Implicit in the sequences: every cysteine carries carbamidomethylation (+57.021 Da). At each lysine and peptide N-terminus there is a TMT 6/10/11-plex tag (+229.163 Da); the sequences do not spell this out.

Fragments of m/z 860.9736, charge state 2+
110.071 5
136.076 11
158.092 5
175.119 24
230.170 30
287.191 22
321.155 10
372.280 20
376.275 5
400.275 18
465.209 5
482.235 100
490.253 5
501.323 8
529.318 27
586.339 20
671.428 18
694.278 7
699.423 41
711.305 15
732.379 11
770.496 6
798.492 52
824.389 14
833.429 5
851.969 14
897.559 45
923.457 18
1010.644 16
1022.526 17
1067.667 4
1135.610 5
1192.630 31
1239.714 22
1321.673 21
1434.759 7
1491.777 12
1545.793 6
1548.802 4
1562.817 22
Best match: GIEGLVVIGGDGSYR (confidence 0.99)
Chemical formula: C73[13C]4H126N19[15N]O24; Error: -1.9 ppm; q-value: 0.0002; Source protein: ATP-dependent 6-phosphofructokinase (pfkA, P65694); Position in protein: 93-107; Precursor neutral mass: 1719.933 Da; Order not shown by the fragments: G10-D11, G12-Y14
Ions assigned: 175.119 [y1] | 482.235 [y4] | 711.305 [y7] | 824.389 [y8] | 923.457 [y9] | 1022.526 [y10] | 1135.610 [y11] | 1192.630 [y12] | 1321.673 [y13] | 1434.759 [y14] | 287.191 [b1] | 400.275 [b2] | 529.318 [b3] | 586.339 [b4] | 699.423 [b5] | 798.492 [b6] | 897.559 [b7] | 1010.644 [b8] | 1067.667 [b9] | 1239.714 [b11] | 158.092 [y1-NH3] | 321.155 [y2-NH3] | 465.209 [y4-NH3] | 694.278 [y7-NH3] | 372.280 [a2] | 501.323 [a3] | 671.428 [a5] | 770.496 [a6] | 851.969 [p-H2O++] | 136.076 [imm(Y)] | 230.170 [whole tag]

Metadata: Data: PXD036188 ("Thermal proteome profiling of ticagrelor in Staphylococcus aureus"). Sample source (organism): Staphylococcus aureus. The digest was prepared with trypsin. MS instrument: Q Exactive.